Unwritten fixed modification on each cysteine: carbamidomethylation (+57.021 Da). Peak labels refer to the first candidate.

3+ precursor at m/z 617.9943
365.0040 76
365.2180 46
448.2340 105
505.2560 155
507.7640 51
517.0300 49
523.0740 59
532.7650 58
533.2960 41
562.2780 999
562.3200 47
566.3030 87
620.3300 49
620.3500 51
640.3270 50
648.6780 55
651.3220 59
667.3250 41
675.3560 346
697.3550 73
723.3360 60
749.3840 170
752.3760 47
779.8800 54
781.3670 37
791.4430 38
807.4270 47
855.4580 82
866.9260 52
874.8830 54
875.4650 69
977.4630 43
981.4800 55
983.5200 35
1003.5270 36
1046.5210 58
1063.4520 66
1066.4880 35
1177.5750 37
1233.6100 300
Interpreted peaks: {"448.2340": "y3", "505.2560": "y4", "562.2780": "y5", "675.3560": "y6", "365.2180": "b4", "749.3840": "b8", "1046.5210": "b11-H2O"}
Potential peptides: {"VPPAPSAELDSLLGGCLR": "90%"}
Modifications: only the fixed ones | Elemental formula: C80H134N22O26S | Calculated mass: 1850.9560 Da | Mass error: +2.7 ppm | Intensity explained: 49% | From protein: ABC transporter domain-containing protein (CHLRE_15g637761v5, A0A2K3CWL4) | Organism: Chlamydomonas reinhardtii | Order taken from the database: V1-A4, P5-E8, L9-L12, C16-R18

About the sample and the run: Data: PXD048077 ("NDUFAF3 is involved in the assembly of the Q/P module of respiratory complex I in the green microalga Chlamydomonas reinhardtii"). In terms of species, the sample is from Chlamydomonas reinhardtii. Recorded for this sample: material: purified mitochondria; extract: immunoprecipitation eluate. Enzymatic digestion was performed using trypsin. Instrument used: Q Exactive.